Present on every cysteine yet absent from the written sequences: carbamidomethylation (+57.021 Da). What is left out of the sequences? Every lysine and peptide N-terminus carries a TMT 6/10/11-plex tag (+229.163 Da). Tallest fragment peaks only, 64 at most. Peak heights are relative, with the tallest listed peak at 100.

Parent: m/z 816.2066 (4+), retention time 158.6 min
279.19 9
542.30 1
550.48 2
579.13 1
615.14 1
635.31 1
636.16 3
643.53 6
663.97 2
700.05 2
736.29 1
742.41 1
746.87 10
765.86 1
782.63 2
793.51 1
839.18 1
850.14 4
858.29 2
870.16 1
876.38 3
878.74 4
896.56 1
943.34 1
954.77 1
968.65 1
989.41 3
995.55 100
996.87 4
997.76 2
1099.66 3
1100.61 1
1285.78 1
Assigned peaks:
995.55	b(25)³⁺
279.19	y(2)
850.14	b(15)²⁺
996.87	y(17)²⁺
878.74	b(16)²⁺
636.16	y(3)
1099.66	b(8)
782.63	y(12)²⁺
1100.61	b(8) isotope
Proposed sequence: TITDVINIGIGGSDLGPLM[Oxidation]VTEALKPY [good]
PTMs: oxidation on M19
Chemical formula: C141[13C]8H247N31[15N]2O45S
Monoisotopic mass: 3260.7984 Da
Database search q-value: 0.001
Protein's organism: Homo sapiens
Measured neutral mass: 3260.797 Da
Termini: one end was not made by the enzyme

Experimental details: Organism of origin: Homo sapiens. For digestion, trypsin was used. Instrument used: Orbitrap Fusion Lumos. Fragmentation used: CID. Expect fragment mass errors of up to 0.5 m/z.